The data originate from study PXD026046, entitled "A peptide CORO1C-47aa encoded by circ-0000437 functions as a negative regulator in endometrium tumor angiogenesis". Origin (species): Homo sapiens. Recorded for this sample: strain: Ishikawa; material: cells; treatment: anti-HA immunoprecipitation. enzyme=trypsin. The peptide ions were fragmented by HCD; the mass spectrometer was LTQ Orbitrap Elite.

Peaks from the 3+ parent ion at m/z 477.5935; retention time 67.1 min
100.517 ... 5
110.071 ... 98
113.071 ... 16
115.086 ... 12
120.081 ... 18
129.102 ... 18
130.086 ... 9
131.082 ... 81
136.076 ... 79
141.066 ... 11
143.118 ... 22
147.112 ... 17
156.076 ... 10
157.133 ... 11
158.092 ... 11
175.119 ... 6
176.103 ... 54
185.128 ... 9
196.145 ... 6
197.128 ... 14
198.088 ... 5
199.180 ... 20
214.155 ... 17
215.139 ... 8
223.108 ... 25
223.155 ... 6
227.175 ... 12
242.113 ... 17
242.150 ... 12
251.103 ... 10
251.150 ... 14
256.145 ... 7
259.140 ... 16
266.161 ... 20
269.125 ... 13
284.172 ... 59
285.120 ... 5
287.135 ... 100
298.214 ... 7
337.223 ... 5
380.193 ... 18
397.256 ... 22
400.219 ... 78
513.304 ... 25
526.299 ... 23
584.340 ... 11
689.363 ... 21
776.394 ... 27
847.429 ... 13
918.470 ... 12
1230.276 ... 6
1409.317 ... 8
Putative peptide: (cam)-TQILAASYELHK
Certainty: 0.75
Other candidates: n/a
What each peak is: Imm-H 110.071 | y1-H2O 129.102 | y1-NH3 130.086 | a1 131.082 | Imm-Y 136.076 | y1 147.112 | internal LA-CO 157.133 | internal LA 185.128 | internal IL-CO 199.180 | internal QI-CO 214.155 | internal SY-CO 223.108 | internal LH-CO 223.155 | internal IL 227.175 | internal QI 242.150 | internal SY 251.103 | internal LH 251.150 | a2 259.140 | y2-H2O 266.161 | b2-H2O 269.125 | y2 284.172 | b2 287.135 | internal ILA 298.214 | internal ELH 380.193 | y3 397.256 | b3 400.219 | b4 513.304 | y4 526.299 | b5 584.340 | y5 689.363 | y6 776.394 | y7 847.429 | y8 918.470